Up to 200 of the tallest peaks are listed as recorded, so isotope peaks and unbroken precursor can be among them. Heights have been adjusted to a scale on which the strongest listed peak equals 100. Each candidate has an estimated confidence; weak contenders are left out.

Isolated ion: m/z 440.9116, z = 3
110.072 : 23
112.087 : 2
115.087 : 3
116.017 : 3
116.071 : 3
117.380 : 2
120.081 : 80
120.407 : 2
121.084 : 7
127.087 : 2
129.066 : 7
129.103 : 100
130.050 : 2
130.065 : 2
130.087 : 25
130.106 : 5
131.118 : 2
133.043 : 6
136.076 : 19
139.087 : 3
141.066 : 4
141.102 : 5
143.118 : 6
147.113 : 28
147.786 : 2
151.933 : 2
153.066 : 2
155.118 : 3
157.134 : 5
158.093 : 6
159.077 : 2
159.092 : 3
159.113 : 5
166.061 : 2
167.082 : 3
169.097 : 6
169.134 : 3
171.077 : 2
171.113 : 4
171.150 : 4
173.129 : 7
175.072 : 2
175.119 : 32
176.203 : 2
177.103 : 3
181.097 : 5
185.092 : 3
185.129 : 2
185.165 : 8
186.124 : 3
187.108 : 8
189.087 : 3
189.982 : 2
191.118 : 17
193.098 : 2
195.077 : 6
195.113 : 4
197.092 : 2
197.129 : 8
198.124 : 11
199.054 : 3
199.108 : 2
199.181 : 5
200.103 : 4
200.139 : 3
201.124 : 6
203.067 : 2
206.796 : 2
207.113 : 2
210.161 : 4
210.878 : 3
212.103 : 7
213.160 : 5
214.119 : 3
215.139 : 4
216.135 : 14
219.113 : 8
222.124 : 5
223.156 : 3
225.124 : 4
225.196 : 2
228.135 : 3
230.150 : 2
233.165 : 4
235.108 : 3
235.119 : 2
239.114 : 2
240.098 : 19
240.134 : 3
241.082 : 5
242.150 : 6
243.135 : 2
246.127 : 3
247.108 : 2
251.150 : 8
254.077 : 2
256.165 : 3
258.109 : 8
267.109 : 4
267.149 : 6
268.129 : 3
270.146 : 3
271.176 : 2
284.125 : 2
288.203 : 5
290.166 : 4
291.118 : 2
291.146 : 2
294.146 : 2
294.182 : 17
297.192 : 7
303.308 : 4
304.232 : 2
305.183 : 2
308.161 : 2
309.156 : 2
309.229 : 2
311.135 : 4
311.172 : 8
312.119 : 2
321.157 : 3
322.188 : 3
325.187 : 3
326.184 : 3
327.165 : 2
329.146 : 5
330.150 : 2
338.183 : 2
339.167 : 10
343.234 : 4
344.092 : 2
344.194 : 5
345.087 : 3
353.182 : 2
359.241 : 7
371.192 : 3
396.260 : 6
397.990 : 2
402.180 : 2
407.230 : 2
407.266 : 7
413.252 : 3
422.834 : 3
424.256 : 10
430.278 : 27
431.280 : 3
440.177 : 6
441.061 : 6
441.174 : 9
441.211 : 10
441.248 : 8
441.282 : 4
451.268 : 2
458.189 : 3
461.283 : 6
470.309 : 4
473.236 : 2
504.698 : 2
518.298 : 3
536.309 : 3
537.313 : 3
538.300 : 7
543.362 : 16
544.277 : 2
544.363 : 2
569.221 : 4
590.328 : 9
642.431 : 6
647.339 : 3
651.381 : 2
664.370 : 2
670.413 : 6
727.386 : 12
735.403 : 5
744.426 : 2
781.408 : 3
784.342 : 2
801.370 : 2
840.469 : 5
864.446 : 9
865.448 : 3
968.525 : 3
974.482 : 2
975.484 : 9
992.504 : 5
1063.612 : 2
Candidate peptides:
1. ISKQEAQELFK [near certain]
Modified residues: none
Elemental formula: C59H97N15O19
Monoisotopic mass: 1319.7085 Da
Share of listed intensity explained: 32%
Cleavages seen: 9 of 10
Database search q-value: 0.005
Source protein: Crooked neck-like protein 1 (Crnkl1, P63154)
Order not shown by the fragments: I1-S2
Matched peaks: 129.103: y1-H2O; 120.081: imm F; 147.113: y1; 130.087: y1-NH3; 294.182: y2; 864.446: y7; 975.484: y8-NH3; 407.266: y3; 173.129: a2; 121.084: imm F iso1; 201.124: b2; 344.194: internal SKQ; 992.504: y8; 735.403: y6; 329.146: internal QEA; 311.135: internal QEA-H2O; 371.192: internal QEL; 518.298: y4-H2O; 326.184: internal SKQ-H2O; 536.309: y4; 647.339: y5-NH3; 458.189: internal EAQE; 865.448: y7 iso1; 473.236: internal SKQE; 664.370: y5; 353.182: internal QEL-H2O; 330.150: internal QEA iso1

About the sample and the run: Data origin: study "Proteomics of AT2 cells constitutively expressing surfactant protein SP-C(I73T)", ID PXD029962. Sample origin: Mus musculus. Digested with trypsin. Recorded with HCD fragmentation (instrument: Q Exactive HF).